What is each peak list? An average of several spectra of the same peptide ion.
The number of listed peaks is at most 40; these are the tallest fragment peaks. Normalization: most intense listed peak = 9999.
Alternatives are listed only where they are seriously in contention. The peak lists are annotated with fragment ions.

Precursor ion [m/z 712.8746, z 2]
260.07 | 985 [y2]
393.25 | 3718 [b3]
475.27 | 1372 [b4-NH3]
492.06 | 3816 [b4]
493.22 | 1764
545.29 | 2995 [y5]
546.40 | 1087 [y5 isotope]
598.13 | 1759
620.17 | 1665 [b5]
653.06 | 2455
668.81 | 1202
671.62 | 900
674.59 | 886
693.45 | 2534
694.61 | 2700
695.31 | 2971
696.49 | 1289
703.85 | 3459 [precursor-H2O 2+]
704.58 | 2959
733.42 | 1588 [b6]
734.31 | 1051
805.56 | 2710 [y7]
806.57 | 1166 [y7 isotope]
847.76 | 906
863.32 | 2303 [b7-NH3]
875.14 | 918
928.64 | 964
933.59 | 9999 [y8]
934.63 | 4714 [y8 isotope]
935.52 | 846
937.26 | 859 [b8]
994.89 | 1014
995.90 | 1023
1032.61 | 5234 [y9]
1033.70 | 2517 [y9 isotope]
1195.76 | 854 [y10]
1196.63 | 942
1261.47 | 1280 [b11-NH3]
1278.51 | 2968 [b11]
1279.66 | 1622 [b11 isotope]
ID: DNYVQIFGDLLK, very high

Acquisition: Sample origin: Plasmodium falciparum. These are CID spectra. Expect fragment mass errors of up to 0.5 m/z.